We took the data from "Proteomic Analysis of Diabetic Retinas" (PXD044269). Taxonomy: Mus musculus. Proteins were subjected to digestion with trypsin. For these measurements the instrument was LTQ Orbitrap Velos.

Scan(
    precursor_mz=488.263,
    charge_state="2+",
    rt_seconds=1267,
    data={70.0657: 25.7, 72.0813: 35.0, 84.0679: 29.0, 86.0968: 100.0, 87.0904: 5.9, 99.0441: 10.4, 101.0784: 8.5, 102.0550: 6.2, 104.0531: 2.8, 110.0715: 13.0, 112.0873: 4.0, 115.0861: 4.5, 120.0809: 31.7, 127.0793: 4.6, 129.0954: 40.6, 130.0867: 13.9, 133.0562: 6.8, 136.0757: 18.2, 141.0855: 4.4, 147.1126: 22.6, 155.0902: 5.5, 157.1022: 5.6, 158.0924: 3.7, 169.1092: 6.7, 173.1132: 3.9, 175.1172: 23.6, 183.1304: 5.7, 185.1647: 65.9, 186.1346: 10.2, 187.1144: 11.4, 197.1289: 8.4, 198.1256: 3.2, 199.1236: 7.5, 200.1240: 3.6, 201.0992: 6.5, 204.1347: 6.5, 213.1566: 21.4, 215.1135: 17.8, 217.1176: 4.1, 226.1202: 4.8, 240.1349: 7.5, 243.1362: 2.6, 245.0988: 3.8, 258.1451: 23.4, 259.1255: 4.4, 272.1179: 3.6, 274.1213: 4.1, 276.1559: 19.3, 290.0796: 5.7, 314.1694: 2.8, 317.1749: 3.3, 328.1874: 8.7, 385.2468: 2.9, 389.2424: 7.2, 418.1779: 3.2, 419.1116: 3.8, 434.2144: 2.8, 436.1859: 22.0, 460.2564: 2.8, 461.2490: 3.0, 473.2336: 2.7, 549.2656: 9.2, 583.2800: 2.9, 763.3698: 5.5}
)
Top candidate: LVDVIC[Carbamidomethyl]EK [very strong]
Elemental formula: C42H74N10O14S
Explained intensity: 48%
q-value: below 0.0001
Source protein: Ras-related protein Rab-3A (Rab3a, P63011)
Position in protein: 179-186
Organism: Mus musculus
Residues whose order the peaks leave open: L1-V2
Annotated peaks: 72.0813 is imm. V, 86.0968 is imm. L/I, 102.0550 is imm. E, 130.0867 is y1-17, 147.1126 is y1, 185.1647 is a2, 213.1566 is b2, 258.1451 is y2-18, 259.1255 is y2-17, 274.1213 is internal IC[Carbamidomethyl], 276.1559 is y2, 290.0796 is internal C[Carbamidomethyl]E, 314.1694 is internal VDV, 328.1874 is b3, 418.1779 is y3-18, 436.1859 is y3, 549.2656 is y4, 763.3698 is y6